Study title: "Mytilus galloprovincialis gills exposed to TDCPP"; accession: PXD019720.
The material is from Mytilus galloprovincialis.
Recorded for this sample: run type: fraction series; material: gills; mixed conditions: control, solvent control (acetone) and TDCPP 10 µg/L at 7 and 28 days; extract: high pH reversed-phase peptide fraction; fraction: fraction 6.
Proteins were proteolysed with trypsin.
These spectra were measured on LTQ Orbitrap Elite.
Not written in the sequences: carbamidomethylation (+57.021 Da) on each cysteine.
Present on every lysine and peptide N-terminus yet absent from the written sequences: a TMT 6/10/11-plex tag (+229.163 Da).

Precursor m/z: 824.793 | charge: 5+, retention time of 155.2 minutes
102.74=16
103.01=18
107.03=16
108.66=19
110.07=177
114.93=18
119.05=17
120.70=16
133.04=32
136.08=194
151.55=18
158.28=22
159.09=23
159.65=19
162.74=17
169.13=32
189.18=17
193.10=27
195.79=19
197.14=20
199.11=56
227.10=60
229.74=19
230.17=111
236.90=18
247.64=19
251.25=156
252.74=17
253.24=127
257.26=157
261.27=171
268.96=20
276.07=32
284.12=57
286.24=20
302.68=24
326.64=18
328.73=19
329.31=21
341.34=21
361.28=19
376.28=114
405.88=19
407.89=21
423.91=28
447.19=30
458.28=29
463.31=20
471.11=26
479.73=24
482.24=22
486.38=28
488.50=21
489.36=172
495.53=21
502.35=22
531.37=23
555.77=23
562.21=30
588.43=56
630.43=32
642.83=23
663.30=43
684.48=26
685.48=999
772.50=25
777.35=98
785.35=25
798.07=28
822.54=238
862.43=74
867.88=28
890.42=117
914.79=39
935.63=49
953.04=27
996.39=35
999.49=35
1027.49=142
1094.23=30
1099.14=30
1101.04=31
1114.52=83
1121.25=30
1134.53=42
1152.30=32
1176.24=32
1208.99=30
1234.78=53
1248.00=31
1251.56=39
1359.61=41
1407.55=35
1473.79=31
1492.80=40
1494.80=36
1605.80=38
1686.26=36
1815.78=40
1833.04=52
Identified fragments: 110.07 [imm H] | 133.04 [imm C(cam)] | 136.08 [imm Y] | 199.11 [internal PE-CO] | 227.10 [internal PE] | 230.17 [tag ion] | 276.07 [internal CD] | 284.12 [internal PEG] | 376.28 [y1] | 447.19 [internal PEGY] | 489.36 [y2] | 562.21 [internal PEGYD] | 588.43 [y3] | 663.30 [b4] | 685.48 [y4] | 777.35 [b5] | 822.54 [y5] | 862.43 [a6] | 890.42 [b6] | 935.63 [y6] | 999.49 [a7] | 1027.49 [b7] | 1114.52 [b8] | 1234.78 [y9] | 1251.56 [b9]
Matches:
1. SGCENLHSHCGVYACDPEGYDTFADLLHPVIK (0.90)
Modifications: only the fixed ones; Elemental formula: C174[13C]8H273N45[15N]2O56S3; Monoisotopic mass: 4118.9331 Da; Intensity explained: 56%; Bond coverage: 13 of 31; Species: Mytilus galloprovincialis; Precursor neutral mass: 4118.929 Da; Order taken from the database: S1-E4, C10-F23, A24-L26